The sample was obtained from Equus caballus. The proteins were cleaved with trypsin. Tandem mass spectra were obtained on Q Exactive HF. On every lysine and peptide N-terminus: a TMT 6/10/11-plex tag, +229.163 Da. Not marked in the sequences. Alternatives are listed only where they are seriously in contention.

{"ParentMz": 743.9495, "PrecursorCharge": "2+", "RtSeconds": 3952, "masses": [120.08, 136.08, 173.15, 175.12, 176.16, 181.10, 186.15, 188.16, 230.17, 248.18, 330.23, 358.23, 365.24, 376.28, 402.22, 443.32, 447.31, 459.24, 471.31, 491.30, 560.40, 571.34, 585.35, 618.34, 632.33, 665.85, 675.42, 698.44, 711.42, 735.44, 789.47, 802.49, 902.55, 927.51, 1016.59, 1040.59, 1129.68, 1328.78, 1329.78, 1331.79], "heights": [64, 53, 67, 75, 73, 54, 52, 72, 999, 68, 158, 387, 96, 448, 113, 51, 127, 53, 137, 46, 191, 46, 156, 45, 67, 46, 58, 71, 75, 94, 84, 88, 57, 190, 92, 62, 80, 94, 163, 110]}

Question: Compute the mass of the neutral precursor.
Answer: It comes to 1485.884 Da, via (m/z − 1.00728) × 2.

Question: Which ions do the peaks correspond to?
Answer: 376.28 (y1 +K), 447.31 (y2 +A), 560.40 (y3 +L), 675.42 (y4 +D), 789.47 (y5 +N), 902.55 (y6 +L), 1016.59 (y7 +N), 1129.68 (y8 +I), 358.23 (b1 +Q), 471.31 (b2 +I), 585.35 (b3 +N), 698.44 (b4 +L), 927.51 (b6 +ND), 1040.59 (b7 +L), 330.23 (a1), 443.32 (a2), 735.44 (prec-NH3 2+), 230.17 (cleaved tag)

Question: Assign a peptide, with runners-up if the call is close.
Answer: QINLNDLAK
Confidence: very strong